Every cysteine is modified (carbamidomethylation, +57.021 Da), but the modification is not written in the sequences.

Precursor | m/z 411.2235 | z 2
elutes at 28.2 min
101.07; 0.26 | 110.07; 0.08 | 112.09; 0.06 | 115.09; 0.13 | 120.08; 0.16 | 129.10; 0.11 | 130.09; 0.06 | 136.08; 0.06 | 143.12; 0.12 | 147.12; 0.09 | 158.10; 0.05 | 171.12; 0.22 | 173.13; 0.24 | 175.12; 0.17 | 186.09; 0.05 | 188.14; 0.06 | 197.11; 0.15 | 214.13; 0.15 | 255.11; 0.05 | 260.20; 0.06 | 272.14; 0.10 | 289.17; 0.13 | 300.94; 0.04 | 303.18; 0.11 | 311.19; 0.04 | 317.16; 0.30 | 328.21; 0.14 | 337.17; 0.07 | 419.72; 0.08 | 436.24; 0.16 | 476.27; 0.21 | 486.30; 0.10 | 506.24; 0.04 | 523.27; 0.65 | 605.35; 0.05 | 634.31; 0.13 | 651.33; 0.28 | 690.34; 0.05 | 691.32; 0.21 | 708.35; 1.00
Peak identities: y(1) +R 175.12 | y(2) +N 289.17 | y(3) +F 436.24 | y(4) +S 523.27 | y(5) +Q 651.33 | y(6) +G 708.35 | b(2) +LG 171.12 | y(1)-NH3 158.10 | y(2)-NH3 272.14 | y(4)-NH3 506.24 | y(5)-NH3 634.31 | y(5)-H2O^2 317.16 | y(6)-H2O 690.34 | y(6)-NH3 691.32 | a(2) 143.12 | GQ internal 186.09 | imm(Q) 101.07 | imm(R-NH3) 112.09 | imm(F) 120.08
Putative peptide: LGQSFNR, very strong, 99%
Mods: none
Theoretical neutral mass: 820.4192 Da
Matched intensity: 67%
Backbone bonds with an ion: 6 of 6
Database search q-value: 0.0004
Protein: Peptidase U32 (yrrN, A0A1D2L7X8)
Residues: 36-42
Taxon: Brochothrix thermosphacta
Precursor neutral mass: 820.432 Da

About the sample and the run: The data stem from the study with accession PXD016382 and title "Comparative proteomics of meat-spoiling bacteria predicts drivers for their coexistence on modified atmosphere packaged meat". Enzymatic digestion was performed using trypsin. MS2 spectra: HCD, acquired on Q Exactive HF-X.